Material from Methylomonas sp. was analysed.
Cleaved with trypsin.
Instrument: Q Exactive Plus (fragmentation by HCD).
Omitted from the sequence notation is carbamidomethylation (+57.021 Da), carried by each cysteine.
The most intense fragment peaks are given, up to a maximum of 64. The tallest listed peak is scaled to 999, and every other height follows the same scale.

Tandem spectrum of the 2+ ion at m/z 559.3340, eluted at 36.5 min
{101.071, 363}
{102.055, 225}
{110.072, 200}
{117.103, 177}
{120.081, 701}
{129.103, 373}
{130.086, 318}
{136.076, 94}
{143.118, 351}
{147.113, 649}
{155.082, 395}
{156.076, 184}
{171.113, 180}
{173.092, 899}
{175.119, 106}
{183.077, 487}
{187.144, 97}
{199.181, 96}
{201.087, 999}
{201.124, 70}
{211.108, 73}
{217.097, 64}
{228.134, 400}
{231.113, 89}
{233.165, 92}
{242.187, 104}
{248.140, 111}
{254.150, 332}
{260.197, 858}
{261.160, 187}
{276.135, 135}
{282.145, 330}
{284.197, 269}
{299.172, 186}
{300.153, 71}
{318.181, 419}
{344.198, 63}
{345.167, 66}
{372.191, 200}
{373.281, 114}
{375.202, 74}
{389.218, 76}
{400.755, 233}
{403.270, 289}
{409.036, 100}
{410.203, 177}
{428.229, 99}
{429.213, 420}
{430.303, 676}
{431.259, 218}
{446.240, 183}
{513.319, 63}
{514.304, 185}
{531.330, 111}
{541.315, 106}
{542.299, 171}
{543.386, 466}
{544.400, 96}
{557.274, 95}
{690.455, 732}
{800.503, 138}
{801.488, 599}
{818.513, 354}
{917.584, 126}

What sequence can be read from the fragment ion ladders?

Converting the precursor at m/z 559.3340 (2+) to neutral mass gives 1116.653 Da.

From the C-terminus, the y series, with water plus one proton (19.018) as its origin:
y1 147.113: +128.095 = K
y2 260.197: +113.084 = L/I
y3 373.281: +113.084 = L/I
y4 430.303: +57.022 = G
y5 543.386: +113.083 = L/I
y6 690.455: +147.069 = F
y7 818.513: +128.058 = Q
y8 917.584: +99.071 = V
Spacing between the final y ion and MH+: 200.08 = a gap that fits A + E (order open)

b series | from N-terminus | start H+ (1.007):
b2 201.087: +200.080 = a gap that fits A + E (order open)
b3 300.153: +99.066 = V

That gives [200.080 Da]VQFLGLLK; these steps do not settle the rest. Mass does not tell L from I, so L stands for either.

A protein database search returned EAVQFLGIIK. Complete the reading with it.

Gap 200.080 -> EA (200.080)
Total: 1116.654 Da calculated, 1116.653 Da from the precursor.

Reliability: 99%
Fragment matches: imm. Q at 101.071, a(1) at 102.055, imm. F at 120.081, y(1)-H2O at 129.103, y(1)-NH3 at 130.086, internal AV-CO at 143.118, y(1) at 147.113, internal AV at 171.113, a(2) at 173.092, b(2)-H2O at 183.077, b(2) at 201.087, internal VQ at 228.134, internal FL-CO at 233.165, y(2)-H2O at 242.187, internal QF-CO at 248.140, y(2) at 260.197, internal FL at 261.160, internal QF at 276.135, b(3)-H2O at 282.145, internal LGI at 284.197, internal AVQ at 299.172, b(3) at 300.153, internal FLG at 318.181, y(3) at 373.281, internal VQF at 375.202, internal QFL at 389.218, b(4)-H2O at 410.203, y(4) at 430.303, internal AVQF at 446.240, y(5) at 543.386, b(5)-H2O at 557.274, y(6) at 690.455, y(7)-NH3 at 801.488, y(7) at 818.513, y(8) at 917.584